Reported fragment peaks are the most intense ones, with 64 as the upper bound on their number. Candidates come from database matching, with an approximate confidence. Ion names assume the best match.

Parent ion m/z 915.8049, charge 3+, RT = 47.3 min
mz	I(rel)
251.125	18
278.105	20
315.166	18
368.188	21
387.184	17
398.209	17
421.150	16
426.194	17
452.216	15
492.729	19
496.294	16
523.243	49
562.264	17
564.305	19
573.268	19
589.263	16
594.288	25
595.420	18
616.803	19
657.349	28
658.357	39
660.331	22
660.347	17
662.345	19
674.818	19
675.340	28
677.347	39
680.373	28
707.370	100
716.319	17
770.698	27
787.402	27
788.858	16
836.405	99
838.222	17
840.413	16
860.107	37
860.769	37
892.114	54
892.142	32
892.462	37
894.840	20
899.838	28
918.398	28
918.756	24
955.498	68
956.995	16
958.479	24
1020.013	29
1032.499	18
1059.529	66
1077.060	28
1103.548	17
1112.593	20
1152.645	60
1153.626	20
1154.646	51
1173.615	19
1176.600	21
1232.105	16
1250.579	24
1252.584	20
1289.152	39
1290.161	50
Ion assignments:
int(PQEA)	426.194
b5	523.243
b6	594.288
b7	707.370
b8	836.405
y17(2+)	955.498
y8	958.479
y18(2+)	1020.013
y9	1059.529
b11-H2O	1103.548
y21(2+)	1176.600
y22-NH3(2+)	1232.105
b12	1250.579
y23(2+)	1289.152
Proposed sequence: APPQEALEPSTEPLLITAEEQKPEK 90%
Modifications: none | Backbone bonds with an ion: 9 of 24 | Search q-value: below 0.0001 | Neutral mass: 2744.393 Da

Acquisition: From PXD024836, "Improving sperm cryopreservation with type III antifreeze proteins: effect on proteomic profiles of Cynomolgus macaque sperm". Conditions of this sample: organism: Macaca fascicularis; material: sperm. Digestion of the proteins employed trypsin. Data were collected on timsTOF Pro.